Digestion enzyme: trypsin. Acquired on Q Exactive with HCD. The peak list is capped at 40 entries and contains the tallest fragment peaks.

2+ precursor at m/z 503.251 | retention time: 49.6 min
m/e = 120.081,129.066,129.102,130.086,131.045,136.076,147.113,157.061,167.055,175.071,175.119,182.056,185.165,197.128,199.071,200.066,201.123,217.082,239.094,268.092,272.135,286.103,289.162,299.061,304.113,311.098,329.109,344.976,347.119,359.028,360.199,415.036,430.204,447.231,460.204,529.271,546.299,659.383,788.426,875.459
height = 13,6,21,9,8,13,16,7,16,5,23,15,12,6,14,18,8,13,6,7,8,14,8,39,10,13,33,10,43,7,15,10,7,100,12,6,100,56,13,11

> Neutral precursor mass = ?
The calculation (m/z − 1.00728) × 2 returns 1004.487 Da.

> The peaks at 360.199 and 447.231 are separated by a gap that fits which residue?
Spacing 87.032 -> serine (S), residue mass 87.032.

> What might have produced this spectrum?
[+43.0058]-SSELVSANR [strong]

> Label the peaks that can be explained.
{"b1": 131.045, "y1": 175.119, "int(SE-H2O)": 199.071, "b2-H2O": 200.066, "int(SE)": 217.082, "y2-NH3": 272.135, "y2": 289.162, "b3-H2O": 329.109, "b3": 347.119, "y3": 360.199, "y4-NH3": 430.204, "y4": 447.231, "b4": 460.204, "y5-NH3": 529.271, "y5": 546.299, "y6": 659.383, "y7": 788.426, "y8": 875.459}